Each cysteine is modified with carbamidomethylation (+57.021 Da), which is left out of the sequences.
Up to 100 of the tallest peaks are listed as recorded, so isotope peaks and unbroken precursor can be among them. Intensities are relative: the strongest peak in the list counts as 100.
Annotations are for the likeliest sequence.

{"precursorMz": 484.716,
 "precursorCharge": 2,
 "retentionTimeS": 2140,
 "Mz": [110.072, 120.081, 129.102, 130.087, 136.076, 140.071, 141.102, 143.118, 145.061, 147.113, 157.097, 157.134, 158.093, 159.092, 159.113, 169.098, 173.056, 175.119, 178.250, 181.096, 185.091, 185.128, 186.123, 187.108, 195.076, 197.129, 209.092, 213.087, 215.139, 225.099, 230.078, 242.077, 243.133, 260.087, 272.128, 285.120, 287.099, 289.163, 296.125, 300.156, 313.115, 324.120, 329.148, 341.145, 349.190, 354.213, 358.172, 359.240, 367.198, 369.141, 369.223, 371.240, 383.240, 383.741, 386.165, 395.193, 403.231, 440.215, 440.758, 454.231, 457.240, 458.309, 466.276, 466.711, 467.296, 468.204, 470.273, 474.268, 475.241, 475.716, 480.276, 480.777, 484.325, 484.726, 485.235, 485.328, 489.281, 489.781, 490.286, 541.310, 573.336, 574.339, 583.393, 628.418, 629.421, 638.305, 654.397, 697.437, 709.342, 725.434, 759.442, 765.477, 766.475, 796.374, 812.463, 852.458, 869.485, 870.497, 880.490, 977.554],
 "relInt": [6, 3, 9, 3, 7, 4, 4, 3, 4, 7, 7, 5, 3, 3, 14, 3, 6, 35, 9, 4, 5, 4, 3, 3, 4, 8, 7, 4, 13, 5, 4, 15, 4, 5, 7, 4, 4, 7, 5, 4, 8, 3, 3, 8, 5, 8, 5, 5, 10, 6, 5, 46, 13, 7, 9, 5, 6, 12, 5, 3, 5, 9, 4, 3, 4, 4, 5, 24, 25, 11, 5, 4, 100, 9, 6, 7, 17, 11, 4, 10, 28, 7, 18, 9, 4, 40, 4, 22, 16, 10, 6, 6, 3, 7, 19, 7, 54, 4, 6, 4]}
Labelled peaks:
ion	m/z
immonium Y	136.076
a2	145.061
y1-NH3	158.093
immonium W	159.092
b2	173.056
y1	175.119
b3-H2O	242.077
b3	260.087
y2	289.163
b4-H2O	313.115
y3	475.241
y4	638.305
y5	709.342
y6	796.374
Shortlist: {"DGSAYWNR": "confident, 99%"}
Modifications: none
Formula: C42H57N13O14
Intensity explained: 19%
Backbone bonds with an ion: 6 of 7
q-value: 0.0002
Neutral mass: 967.417 Da
Residues the ladder does not order: D1-G2
Further peaks fit a co-eluting peptide: VGDNVLPVR/2 at m/z 484.78, with b2 157.097, y3 371.240, b4 386.165, y4 484.325, b5 485.235, y5 583.393, y6 697.437, y7 812.463, y8 869.485

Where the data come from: The sample derives from Moorella thermoacetica ATCC 39073. Conditions of this sample: strain: ATCC 39073. Proteolysis: trypsin. Acquisition: HCD on Orbitrap Fusion Lumos.